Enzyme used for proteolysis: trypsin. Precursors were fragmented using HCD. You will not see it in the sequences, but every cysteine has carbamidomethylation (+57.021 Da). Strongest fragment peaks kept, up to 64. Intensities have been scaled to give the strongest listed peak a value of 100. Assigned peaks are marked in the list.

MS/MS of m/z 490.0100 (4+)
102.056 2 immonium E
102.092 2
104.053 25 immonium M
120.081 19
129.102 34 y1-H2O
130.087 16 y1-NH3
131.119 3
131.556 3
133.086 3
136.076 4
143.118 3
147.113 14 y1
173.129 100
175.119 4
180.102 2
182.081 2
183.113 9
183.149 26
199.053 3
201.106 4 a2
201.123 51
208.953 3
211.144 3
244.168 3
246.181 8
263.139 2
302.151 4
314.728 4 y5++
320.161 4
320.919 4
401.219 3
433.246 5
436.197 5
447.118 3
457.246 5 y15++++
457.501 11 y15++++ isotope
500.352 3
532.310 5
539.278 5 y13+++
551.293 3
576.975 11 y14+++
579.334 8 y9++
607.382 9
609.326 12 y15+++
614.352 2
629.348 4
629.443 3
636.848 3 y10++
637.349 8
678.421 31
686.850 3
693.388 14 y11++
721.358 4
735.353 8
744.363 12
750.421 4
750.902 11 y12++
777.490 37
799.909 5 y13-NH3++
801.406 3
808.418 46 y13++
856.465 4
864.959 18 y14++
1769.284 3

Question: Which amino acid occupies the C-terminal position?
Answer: Lysine [K].

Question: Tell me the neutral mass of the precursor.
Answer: 1956.011 Da, where the mass equals 4 times (m/z − 1.00728).

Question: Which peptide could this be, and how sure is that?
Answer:
1) MPLDDLDREDEVRLLK (fairly confident, 90%)